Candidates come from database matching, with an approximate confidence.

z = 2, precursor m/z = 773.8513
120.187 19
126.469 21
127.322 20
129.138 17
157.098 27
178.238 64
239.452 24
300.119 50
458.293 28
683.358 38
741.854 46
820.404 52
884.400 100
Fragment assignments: 884.400 [y7], 300.119 [b3 +SPD], 820.404 [y7-CH4SO], 157.098 [a2], 741.854 [prec-CH4SO++]
Potential peptides:
  SPDYSLHEAM(ox)QPR: 60%
  anything else: 40%
Precursor neutral mass: 1545.688 Da

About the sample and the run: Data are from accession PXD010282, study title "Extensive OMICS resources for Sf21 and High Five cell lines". Species listed for the study: Spodoptera frugiperda and Trichoplusia ni. Recorded for this sample: strain: High Five; material: cells; extract: tryptic peptides, high pH reversed-phase prefractionated; method: MaxQuant Andromeda peak list, HCD FTMS. Digestion was done with trypsin. Fragment m/z values are singly charged equivalents where a charge could be assigned, and as recorded otherwise.